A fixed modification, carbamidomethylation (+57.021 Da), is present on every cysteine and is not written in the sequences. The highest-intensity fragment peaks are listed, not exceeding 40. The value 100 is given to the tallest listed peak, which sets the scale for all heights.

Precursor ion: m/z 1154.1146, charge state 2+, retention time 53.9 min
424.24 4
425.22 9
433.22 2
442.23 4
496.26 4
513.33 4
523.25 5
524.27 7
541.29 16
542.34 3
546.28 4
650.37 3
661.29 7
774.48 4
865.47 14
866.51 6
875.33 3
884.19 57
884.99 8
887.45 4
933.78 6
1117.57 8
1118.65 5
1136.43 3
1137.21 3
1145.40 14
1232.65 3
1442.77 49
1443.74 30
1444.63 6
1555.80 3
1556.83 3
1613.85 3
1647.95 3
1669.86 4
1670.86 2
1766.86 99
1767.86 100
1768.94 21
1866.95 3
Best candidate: QLEAVPGGLPLDTELLDLSGNR
Confidence in the match: 0.99
Mods: none | Molecular formula: C100H167N27O35 | Intensity explained: 89% | Backbone bonds with an ion: 12 of 21 | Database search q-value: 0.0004 | Measured neutral mass: 2306.215 Da
Peak annotations:
424.24 4 b(4)-H2O
425.22 9 b(4)-NH3
433.22 2 y(4)
442.23 4 b(4)
496.26 4 unknown
513.33 4 a(5)
523.25 5 b(5)-H2O
524.27 7 b(5)-NH3
541.29 16 b(5)
542.34 3 b(5) 13C
546.28 4 y(5)
650.37 3 unknown
661.29 7 y(6)
774.48 4 y(7)
865.47 14 b(9)
866.51 6 b(9) 13C
875.33 3 unknown
884.19 57 y(17)^2+
884.99 8 unknown
887.45 4 y(8)
933.78 6 y(18)^2+
1117.57 8 y(10)
1118.65 5 y(10) 13C
1136.43 3 unknown
1137.21 3 unknown
1145.40 14 precursor-H2O^2+
1232.65 3 y(11)
1442.77 49 y(13)
1443.74 30 y(13) 13C
1444.63 6 unknown
1555.80 3 y(14)
1556.83 3 y(14) 13C
1613.85 3 unknown
1647.95 3 unknown
1669.86 4 y(16)
1670.86 2 y(16) 13C
1766.86 99 y(17)
1767.86 100 y(17) 13C
1768.94 21 unknown
1866.95 3 unknown

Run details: Conditions of this sample: run type: standard; material: synthetic tryptic peptide pool. For these measurements the instrument was Orbitrap Fusion ETD and fragmentation was done by CID. Fragment tolerance: 0.5 m/z. Origin: chemical peptide synthesis.